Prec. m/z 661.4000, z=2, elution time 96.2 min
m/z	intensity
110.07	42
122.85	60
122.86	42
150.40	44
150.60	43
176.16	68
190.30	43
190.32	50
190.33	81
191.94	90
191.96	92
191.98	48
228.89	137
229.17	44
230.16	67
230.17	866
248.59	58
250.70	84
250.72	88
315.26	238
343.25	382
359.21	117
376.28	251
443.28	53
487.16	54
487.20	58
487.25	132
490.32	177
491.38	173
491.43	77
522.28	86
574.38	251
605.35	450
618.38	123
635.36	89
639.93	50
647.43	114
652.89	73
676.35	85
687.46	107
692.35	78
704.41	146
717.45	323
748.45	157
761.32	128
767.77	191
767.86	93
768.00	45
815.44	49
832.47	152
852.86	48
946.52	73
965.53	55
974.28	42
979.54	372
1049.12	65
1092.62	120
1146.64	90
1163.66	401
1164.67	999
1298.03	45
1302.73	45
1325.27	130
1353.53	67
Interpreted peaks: y1+ = 376.28, y3+ = 618.38, y4+ = 717.45, y6+ = 979.54, b1+ = 343.25, b2+ = 490.32, b3+ = 605.35, b4+ = 704.41, b5+ = 832.47, b6+ = 946.52, b5-NH3+ = 815.44, a1+ = 315.26, prec-NH3++ = 652.89, whole tag = 230.17
Likeliest peptide: (+229.16)-IFDVQNK(+229.16)
Posterior probability: 0.99
Molecular formula: C55[13C]8H102N12[15N]2O16; Precursor error: +3.6 ppm; Cleavages seen: 6 of 6; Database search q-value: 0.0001; Residues whose order the peaks leave open: none

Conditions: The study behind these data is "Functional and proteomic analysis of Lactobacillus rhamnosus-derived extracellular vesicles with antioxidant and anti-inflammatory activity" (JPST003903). The sample was sourced from Lacticaseibacillus rhamnosus. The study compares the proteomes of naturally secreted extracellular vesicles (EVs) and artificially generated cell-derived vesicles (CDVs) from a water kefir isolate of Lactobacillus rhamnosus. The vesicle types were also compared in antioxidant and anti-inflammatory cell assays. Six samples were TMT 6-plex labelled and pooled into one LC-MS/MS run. Experimental condition: strain: BS-Pro-8 (KCTC 15876BP); material: bacterial vesicles (extracellular vesicles and cell-derived vesicles, pooled); method: TMT 6-plex, nano-LC C18, Orbitrap Exploris 480; tmt channels: extracellular vesicles and cell-derived vesicles. Proteolysis: trypsin. Fragmentation mode: HCD.